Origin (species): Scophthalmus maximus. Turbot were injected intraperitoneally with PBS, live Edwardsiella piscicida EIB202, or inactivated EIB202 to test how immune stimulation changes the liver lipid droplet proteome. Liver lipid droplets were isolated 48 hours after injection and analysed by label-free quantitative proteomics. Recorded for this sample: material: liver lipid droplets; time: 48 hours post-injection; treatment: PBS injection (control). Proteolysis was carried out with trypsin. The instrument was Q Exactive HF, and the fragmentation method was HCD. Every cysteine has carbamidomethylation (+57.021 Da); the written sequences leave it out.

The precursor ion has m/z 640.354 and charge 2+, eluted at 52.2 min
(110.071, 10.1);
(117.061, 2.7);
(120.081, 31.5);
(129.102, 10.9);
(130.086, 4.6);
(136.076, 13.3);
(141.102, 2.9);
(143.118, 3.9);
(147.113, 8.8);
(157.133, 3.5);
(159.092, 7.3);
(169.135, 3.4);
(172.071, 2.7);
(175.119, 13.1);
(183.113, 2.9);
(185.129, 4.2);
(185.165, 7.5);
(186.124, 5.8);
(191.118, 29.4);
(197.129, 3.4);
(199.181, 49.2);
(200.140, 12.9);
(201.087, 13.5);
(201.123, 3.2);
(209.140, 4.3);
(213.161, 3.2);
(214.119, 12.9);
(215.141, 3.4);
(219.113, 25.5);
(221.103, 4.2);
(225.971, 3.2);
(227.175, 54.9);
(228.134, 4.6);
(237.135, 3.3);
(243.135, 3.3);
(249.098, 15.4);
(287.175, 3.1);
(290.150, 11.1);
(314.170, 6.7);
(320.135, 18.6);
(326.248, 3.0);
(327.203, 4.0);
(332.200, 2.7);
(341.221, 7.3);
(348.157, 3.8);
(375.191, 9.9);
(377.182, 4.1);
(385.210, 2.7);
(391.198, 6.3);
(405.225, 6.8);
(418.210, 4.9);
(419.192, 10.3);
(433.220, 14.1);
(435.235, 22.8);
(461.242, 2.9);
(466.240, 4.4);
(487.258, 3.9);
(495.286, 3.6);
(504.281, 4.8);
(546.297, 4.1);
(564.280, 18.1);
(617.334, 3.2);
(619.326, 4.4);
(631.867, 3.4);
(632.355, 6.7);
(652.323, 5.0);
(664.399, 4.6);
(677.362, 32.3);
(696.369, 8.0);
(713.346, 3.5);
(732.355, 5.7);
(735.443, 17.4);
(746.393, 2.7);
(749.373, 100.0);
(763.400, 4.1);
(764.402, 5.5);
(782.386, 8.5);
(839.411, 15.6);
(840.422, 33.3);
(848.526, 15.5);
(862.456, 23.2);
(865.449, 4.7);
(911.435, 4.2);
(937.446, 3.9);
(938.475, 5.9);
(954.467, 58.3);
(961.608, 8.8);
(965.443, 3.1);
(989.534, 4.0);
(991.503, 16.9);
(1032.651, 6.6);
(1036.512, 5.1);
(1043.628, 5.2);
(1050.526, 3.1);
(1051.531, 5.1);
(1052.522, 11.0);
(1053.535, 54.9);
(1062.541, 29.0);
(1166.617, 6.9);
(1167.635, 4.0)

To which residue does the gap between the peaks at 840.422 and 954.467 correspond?
The peaks are 114.045 apart, matching asparagine (N) with residue mass 114.043.

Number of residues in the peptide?
It has 10 residues.

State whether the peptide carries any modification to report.
Nope.

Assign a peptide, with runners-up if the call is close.
- LLVNYLEPYR, probability 0.99

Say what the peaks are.
Y immonium (136.08), y_1 (175.12), a_2 (199.18), b_2 (227.18), internal LVN (327.20), internal VNY (377.18), internal NYL (391.20), y_3-NH3 (418.21), y_3 (435.24), y_4 (564.28), y_5 (677.36), y_6 (840.42), y_7-NH3 (937.45), y_7 (954.47), y_8-NH3 (1036.51), y_8 (1053.54), y_9 (1166.62)
Another precursor seems to contribute: LLNVGYMEALR, charge 2, m/z 639.85; its peaks: b_3 (341.22), y_5 (619.33), y_6 (782.39), y_7 (839.41), y_8 (938.48), y_9 (1052.52)